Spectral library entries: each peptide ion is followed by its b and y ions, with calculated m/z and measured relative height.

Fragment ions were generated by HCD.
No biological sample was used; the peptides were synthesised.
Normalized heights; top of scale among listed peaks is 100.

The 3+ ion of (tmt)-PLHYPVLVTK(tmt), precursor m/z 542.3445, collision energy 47
m/z 289.187 | rel 38 | ion b3²⁺
m/z 327.223 | rel 4 | ion b1
m/z 370.718 | rel 12 | ion b4²⁺
m/z 376.276 | rel 28 | ion y1
m/z 419.245 | rel 4 | ion b5²⁺
m/z 440.307 | rel 100 | ion b2
m/z 477.323 | rel 45 | ion y2
m/z 576.392 | rel 24 | ion y3
m/z 577.366 | rel 53 | ion b3
m/z 689.476 | rel 14 | ion y4
m/z 740.429 | rel 8 | ion b4
m/z 788.544 | rel 3 | ion y5
m/z 885.597 | rel 2 | ion y6

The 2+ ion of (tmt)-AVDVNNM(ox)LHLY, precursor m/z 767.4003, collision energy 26
m/z 295.165 | rel 2 | ion y2
m/z 301.207 | rel 3 | ion b1
m/z 400.276 | rel 4 | ion b2
m/z 432.224 | rel 24 | ion y3
m/z 515.303 | rel 15 | ion b3
m/z 545.308 | rel 3 | ion y4
m/z 614.371 | rel 5 | ion b4
m/z 620.321 | rel 100 | ion b9²⁺
m/z 676.863 | rel 55 | ion b10²⁺
m/z 692.344 | rel 1 | ion y5
m/z 728.414 | rel 9 | ion b5
m/z 806.387 | rel 1 | ion y6
m/z 842.457 | rel 11 | ion b6
m/z 920.429 | rel 1 | ion y7
m/z 989.492 | rel 16 | ion b7
m/z 1019.498 | rel 4 | ion y8
m/z 1102.576 | rel 33 | ion b8
m/z 1134.525 | rel 2 | ion y9
m/z 1233.593 | rel 1 | ion y10

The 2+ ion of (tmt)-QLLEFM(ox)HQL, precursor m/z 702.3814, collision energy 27
m/z 260.160 | rel 10 | ion y2
m/z 358.229 | rel 4 | ion b1
m/z 397.219 | rel 23 | ion y3
m/z 471.313 | rel 4 | ion b2
m/z 544.255 | rel 4 | ion y4
m/z 572.805 | rel 30 | ion b7²⁺
m/z 584.397 | rel 6 | ion b3
m/z 636.834 | rel 100 | ion b8²⁺
m/z 691.323 | rel 5 | ion y5
m/z 713.440 | rel 15 | ion b4
m/z 820.366 | rel 2 | ion y6
m/z 860.508 | rel 12 | ion b5
m/z 933.450 | rel 1 | ion y7
m/z 1007.543 | rel 20 | ion b6
m/z 1046.534 | rel 1 | ion y8
m/z 1144.602 | rel 8 | ion b7

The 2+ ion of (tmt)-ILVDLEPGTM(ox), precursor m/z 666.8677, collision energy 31
m/z 166.053 | rel 15 | ion y1
m/z 267.101 | rel 10 | ion y2
m/z 324.122 | rel 5 | ion y3
m/z 343.254 | rel 8 | ion b1
m/z 421.175 | rel 78 | ion y4
m/z 456.338 | rel 10 | ion b2
m/z 555.407 | rel 10 | ion b3
m/z 670.434 | rel 37 | ion b4
m/z 783.518 | rel 29 | ion b5
m/z 912.560 | rel 100 | ion b6
m/z 1167.682 | rel 4 | ion b9

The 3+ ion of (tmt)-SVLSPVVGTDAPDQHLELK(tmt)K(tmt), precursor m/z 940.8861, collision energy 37
m/z 317.202 | rel 49 | ion b1
m/z 376.276 | rel 95 | ion y1
m/z 416.271 | rel 59 | ion b2
m/z 529.355 | rel 86 | ion b3
m/z 544.876 | rel 11 | ion y5²⁺
m/z 613.405 | rel 27 | ion y6²⁺
m/z 616.387 | rel 100 | ion b4
m/z 677.435 | rel 46 | ion y7²⁺
m/z 783.474 | rel 63 | ion y9²⁺
m/z 812.508 | rel 43 | ion b6
m/z 818.993 | rel 56 | ion y10²⁺
m/z 846.618 | rel 16 | ion y3
m/z 876.506 | rel 24 | ion y11²⁺
m/z 911.576 | rel 27 | ion b7
m/z 955.541 | rel 22 | ion y13²⁺
m/z 975.660 | rel 35 | ion y4
m/z 1088.744 | rel 30 | ion y5
m/z 1103.136 | rel 29 | ion y16²⁺
m/z 1184.672 | rel 30 | ion b10
m/z 1225.803 | rel 16 | ion y6
m/z 1255.710 | rel 19 | ion b11

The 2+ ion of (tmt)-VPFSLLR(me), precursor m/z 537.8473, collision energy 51
m/z 189.135 | rel 100 | ion y1
m/z 302.219 | rel 6 | ion y2
m/z 329.239 | rel 100 | ion b1
m/z 415.303 | rel 4 | ion y3
m/z 426.291 | rel 6 | ion b2
m/z 502.335 | rel 7 | ion y4
m/z 573.360 | rel 20 | ion b3
m/z 649.403 | rel 6 | ion y5
m/z 660.392 | rel 19 | ion b4
m/z 746.456 | rel 12 | ion y6
m/z 773.476 | rel 1 | ion b5

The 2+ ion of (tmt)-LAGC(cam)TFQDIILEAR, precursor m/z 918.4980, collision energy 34
m/z 175.119 | rel 44 | ion y1
m/z 246.156 | rel 100 | ion y2
m/z 343.254 | rel 95 | ion b1
m/z 375.199 | rel 12 | ion y3
m/z 414.291 | rel 54 | ion b2
m/z 471.313 | rel 14 | ion b3
m/z 488.283 | rel 15 | ion y4
m/z 601.367 | rel 12 | ion y5
m/z 631.344 | rel 17 | ion b4
m/z 714.451 | rel 78 | ion y6
m/z 732.391 | rel 19 | ion b5
m/z 829.478 | rel 8 | ion y7
m/z 879.460 | rel 15 | ion b6
m/z 957.536 | rel 7 | ion y8
m/z 1007.518 | rel 7 | ion b7
m/z 1104.605 | rel 7 | ion y9
m/z 1122.545 | rel 41 | ion b8
m/z 1205.652 | rel 4 | ion y10
m/z 1235.629 | rel 12 | ion b9
m/z 1348.713 | rel 6 | ion b10
m/z 1365.683 | rel 2 | ion y11
m/z 1422.705 | rel 8 | ion y12
m/z 1461.797 | rel 2 | ion b11
m/z 1493.742 | rel 11 | ion y13
m/z 1590.840 | rel 3 | ion b12

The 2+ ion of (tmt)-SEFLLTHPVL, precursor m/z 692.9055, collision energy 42
m/z 132.102 | rel 1 | ion y1
m/z 231.170 | rel 16 | ion y2
m/z 317.202 | rel 11 | ion b1
m/z 328.223 | rel 19 | ion y3
m/z 446.245 | rel 43 | ion b2
m/z 465.282 | rel 1 | ion y4
m/z 529.298 | rel 3 | ion b7²⁺
m/z 566.330 | rel 4 | ion y5
m/z 593.313 | rel 83 | ion b3
m/z 627.358 | rel 1 | ion b9²⁺
m/z 679.414 | rel 7 | ion y6
m/z 706.397 | rel 100 | ion b4
m/z 792.498 | rel 3 | ion y7
m/z 819.481 | rel 57 | ion b5
m/z 920.529 | rel 28 | ion b6
m/z 1057.588 | rel 1 | ion b7

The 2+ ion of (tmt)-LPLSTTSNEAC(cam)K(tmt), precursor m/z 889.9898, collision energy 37
m/z 343.254 | rel 100 | ion b1
m/z 376.276 | rel 25 | ion y1
m/z 440.307 | rel 8 | ion b2
m/z 536.306 | rel 30 | ion y2
m/z 553.391 | rel 12 | ion b3
m/z 607.344 | rel 36 | ion y3
m/z 640.423 | rel 9 | ion b4
m/z 718.866 | rel 6 | ion y11²⁺
m/z 736.386 | rel 15 | ion y4
m/z 741.471 | rel 5 | ion b5
m/z 842.518 | rel 4 | ion b6
m/z 850.429 | rel 15 | ion y5
m/z 929.551 | rel 2 | ion b7
m/z 937.461 | rel 21 | ion y6
m/z 1038.509 | rel 17 | ion y7
m/z 1043.593 | rel 3 | ion b8
m/z 1139.556 | rel 13 | ion y8
m/z 1172.636 | rel 6 | ion b9
m/z 1226.588 | rel 22 | ion y9
m/z 1243.673 | rel 4 | ion b10
m/z 1339.672 | rel 6 | ion y10
m/z 1403.704 | rel 1 | ion b11
m/z 1436.725 | rel 57 | ion y11